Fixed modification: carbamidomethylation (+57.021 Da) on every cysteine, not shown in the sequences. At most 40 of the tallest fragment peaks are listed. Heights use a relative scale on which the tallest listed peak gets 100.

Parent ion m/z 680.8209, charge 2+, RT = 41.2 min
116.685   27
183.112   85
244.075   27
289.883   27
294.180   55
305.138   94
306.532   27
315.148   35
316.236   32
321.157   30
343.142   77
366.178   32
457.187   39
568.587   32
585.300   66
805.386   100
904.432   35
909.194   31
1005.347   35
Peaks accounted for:
* 294.180 = y2
* 585.300 = y5
* 805.386 = y7
* 183.112 = b2
* 343.142 = b3
* 457.187 = b4
* 315.148 = a3
Suggested sequence: (+26.02)-VGCNVGYSGFFK - highly likely
Modified residues: an acetaldehyde adduct on the N-terminus
Cleavages seen: 6 of 11
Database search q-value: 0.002
Order taken from the database: V1-G2, G6-Y7, S8-F10, F11-K12

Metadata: Organisms in this study: Gasterosteus aculeatus and Schistocephalus solidus. Sample details: setting: wild-caught, freshwater lake. The enzyme used for digestion was trypsin. Mass spectrometer used: Q Exactive HF-X.